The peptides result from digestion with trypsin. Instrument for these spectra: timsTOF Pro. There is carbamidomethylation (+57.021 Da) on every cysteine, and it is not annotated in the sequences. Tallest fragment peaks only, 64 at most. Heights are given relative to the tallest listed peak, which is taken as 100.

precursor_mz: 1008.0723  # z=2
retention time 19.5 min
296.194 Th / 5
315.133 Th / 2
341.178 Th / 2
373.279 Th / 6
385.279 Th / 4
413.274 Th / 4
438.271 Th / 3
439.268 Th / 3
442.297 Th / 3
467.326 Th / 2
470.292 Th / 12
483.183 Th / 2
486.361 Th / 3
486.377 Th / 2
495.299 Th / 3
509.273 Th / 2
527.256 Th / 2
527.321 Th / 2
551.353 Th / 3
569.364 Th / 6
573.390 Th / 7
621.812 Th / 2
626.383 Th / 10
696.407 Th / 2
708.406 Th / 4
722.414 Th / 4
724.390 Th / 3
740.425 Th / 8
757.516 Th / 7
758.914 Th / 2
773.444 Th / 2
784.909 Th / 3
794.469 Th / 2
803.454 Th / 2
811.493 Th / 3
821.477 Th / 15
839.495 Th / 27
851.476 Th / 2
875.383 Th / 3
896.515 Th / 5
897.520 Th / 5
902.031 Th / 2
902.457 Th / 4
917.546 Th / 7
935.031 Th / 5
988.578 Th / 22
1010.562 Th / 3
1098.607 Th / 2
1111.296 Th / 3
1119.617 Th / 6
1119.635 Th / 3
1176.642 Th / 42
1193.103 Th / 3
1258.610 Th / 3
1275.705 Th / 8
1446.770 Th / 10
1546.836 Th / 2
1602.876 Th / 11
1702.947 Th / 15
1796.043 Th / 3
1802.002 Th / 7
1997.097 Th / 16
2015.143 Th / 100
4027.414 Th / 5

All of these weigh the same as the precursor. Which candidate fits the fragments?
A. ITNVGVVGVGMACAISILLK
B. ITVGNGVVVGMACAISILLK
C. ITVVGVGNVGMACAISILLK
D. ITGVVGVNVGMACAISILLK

Option C, ITVVGVGNVGMACAISILLK.

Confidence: firm, 99%
Marked peaks: 296.194: b3-H2O, 373.279: y3, 385.279: a4, 413.274: b4, 442.297: a5, 470.292: b5, 486.361: y4, 551.353: b6-H2O, 569.364: b6, 573.390: y5, 626.383: b7, 722.414: b8-H2O, 740.425: b8, 757.516: y7, 811.493: a9, 821.477: b9-H2O, 839.495: b9, 851.476: y17^2, 896.515: b10, 917.546: y8, 988.578: y9, 1098.607: b12, 1119.635: y10, 1176.642: y11, 1258.610: b13, 1275.705: y12, 1446.770: y14, 1602.876: y16